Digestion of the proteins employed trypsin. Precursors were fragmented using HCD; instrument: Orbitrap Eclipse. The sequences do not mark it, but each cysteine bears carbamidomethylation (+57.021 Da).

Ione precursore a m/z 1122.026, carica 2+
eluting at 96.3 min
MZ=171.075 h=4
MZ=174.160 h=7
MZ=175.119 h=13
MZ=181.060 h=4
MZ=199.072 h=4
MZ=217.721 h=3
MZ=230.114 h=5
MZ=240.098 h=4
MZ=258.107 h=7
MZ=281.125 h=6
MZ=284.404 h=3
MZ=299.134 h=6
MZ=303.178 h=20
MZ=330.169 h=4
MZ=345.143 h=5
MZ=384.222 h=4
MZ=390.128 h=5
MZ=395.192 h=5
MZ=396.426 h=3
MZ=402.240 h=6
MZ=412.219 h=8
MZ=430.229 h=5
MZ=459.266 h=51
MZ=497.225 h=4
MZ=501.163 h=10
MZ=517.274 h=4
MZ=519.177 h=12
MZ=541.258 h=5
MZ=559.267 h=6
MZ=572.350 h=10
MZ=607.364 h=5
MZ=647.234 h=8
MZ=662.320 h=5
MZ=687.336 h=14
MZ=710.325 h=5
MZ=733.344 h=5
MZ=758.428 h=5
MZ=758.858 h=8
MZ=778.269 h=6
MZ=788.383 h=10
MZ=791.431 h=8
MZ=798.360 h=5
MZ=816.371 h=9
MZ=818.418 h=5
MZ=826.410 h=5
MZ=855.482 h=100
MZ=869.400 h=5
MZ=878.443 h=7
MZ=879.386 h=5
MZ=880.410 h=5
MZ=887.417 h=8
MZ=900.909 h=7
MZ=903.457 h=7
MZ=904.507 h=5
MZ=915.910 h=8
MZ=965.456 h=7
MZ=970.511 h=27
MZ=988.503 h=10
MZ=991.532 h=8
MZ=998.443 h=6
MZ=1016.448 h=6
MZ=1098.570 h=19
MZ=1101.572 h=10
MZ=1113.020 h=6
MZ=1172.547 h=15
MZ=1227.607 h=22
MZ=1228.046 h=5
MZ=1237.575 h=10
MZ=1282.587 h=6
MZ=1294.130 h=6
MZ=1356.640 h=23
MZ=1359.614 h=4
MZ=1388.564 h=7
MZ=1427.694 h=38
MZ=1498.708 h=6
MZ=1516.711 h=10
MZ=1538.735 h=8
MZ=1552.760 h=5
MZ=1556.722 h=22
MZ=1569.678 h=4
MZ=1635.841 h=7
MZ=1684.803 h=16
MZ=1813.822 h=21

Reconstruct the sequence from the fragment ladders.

The precursor sits at m/z 1122.026 with charge 2+, so the neutral mass is 2242.037 Da.

y series read C-terminus first; origin at water plus a proton (19.018):
y1 175.119: +156.101 = R
y2 303.178: +128.059 = Q
y3 402.240: +99.062 = V
y4 459.266: +57.026 = G
y5 572.350: +113.084 = L/I
y6 758.428: +186.078 = W
y7 855.482: +97.054 = P
y8 970.511: +115.029 = D
y9 1098.570: +128.059 = Q
y10 1227.607: +129.037 = E
y11 1356.640: +129.033 = E
y12 1427.694: +71.054 = A
y13 1556.722: +129.028 = E
y15 1813.822: +257.100 = a gap that fits A + W, or C(+57.02) + P, or E + Q (order open)
From: last y ion; to: whole peptide (MH+); difference: 429.22 = a gap, left open

For the b series, read from the N-terminus and start from a proton (1.007):
b ion 230.114: +229.107 = a gap that fits Q + T (order open)
b ion 430.229: +200.115 = a gap that fits L/I + S, or T + V (order open)
b ion 559.267: +129.038 = E
b ion 687.336: +128.069 = Q
b ion 816.371: +129.035 = E
b ion 887.417: +71.046 = A
b ion 1016.448: +129.031 = E
b ion 1388.564: +372.116 = a gap, left open

Result: [229.107 Da][200.115 Da]EQEAEEQDPWLGVQR, incomplete where a mass is shown. Read L as L or I.

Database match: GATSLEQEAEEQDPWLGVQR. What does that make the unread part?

229.107 Da is GAT, whose residues add up to 229.106.
200.115 Da is SL, whose residues add up to 200.116.
Peptide mass: 2242.050 Da (calculated).

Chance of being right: 99%
Fragment assignments: 855.482 is y7+ | 459.266 is y4+ | 1427.694 is y12+ | 970.511 is y8+ | 1356.640 is y11+ | 1556.722 is y13+ | 1227.607 is y10+ | 1813.822 is y15+ | 303.178 is y2+ | 1098.570 is y9+ | 1684.803 is y14+ | 687.336 is b7+ | 175.119 is y1+ | 572.350 is y5+ | 816.371 is b8+ | 887.417 is b9+ | 412.219 is b5-H2O+ | 1538.735 is y13-H2O+ | 1388.564 is b13+ | 258.107 is EQ internal | 299.134 is b4-H2O+ | 559.267 is b6+ | 1016.448 is b10+ | 402.240 is y3+ | 1113.020 is prec-H2O++ | 998.443 is b10-H2O+ | 798.360 is b8-H2O+ | 430.229 is b5+ | 869.400 is b9-H2O+ | 541.258 is b6-H2O+ | 230.114 is b3+ | 758.428 is y6+ | 240.098 is EQ-H2O internal